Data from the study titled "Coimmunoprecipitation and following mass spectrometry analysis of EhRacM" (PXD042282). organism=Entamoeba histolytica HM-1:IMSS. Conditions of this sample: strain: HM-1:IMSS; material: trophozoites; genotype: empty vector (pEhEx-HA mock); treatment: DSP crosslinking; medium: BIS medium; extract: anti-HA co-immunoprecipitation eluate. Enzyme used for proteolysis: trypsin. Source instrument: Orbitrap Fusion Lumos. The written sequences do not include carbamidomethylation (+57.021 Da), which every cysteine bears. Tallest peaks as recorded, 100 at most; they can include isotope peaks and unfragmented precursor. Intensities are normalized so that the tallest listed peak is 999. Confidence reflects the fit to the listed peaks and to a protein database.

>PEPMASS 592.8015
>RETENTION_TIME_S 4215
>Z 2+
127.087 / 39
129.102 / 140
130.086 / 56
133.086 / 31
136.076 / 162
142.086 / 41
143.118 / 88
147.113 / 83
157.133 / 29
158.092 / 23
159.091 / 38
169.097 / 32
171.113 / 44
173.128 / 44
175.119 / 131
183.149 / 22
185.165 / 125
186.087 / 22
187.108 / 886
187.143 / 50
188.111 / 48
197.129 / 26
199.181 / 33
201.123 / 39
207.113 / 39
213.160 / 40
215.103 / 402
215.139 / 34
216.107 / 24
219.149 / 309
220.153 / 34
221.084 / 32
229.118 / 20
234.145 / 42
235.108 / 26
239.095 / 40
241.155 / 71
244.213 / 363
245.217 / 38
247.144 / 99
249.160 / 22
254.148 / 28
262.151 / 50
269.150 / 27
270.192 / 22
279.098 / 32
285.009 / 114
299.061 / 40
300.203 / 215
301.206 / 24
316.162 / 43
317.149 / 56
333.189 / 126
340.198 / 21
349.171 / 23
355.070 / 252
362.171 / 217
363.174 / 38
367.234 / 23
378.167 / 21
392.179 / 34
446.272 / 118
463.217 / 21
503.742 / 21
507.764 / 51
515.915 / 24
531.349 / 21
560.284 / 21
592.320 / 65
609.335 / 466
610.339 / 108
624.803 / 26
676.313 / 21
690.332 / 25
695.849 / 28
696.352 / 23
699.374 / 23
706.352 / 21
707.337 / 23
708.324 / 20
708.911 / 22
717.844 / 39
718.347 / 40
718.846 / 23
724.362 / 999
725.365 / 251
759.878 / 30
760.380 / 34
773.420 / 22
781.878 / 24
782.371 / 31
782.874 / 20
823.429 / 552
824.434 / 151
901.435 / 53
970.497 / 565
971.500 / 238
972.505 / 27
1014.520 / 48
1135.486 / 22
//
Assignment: DVFVDYLASR
Match probability: 99%
Mods: none; Theoretical neutral mass: 1183.5873 Da; Error: +0.9 ppm; Share of listed intensity explained: 65%; Bonds covered: 8 of 9; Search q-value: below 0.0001; Protein: MMS19 nucleotide excision repair protein (EHI_129310, C4M9W4); Position in protein: 76-85; Neutral mass: 1183.588 Da
Annotated peaks: 136.076 [immonium Y], 158.092 [y1-17], 175.119 [y1], 187.108 [a2], 188.111 [a2 M+1], 215.103 [b2], 216.107 [b2 M+1], 219.149 [internal VF-28], 220.153 [internal VF-28 M+1], 247.144 [internal VF], 262.151 [y2], 279.098 [internal DY], 316.162 [y3-17], 333.189 [y3], 362.171 [b3], 363.174 [b3 M+1], 378.167 [internal VDY], 392.179 [internal DYL], 446.272 [y4], 463.217 [internal DYLA], 609.335 [y5], 610.339 [y5 M+1], 706.352 [y6-18], 707.337 [y6-17], 724.362 [y6], 725.365 [y6 M+1], 823.429 [y7], 824.434 [y7 M+1], 970.497 [y8], 971.500 [y8 M+1], 972.505 [y8 M+2]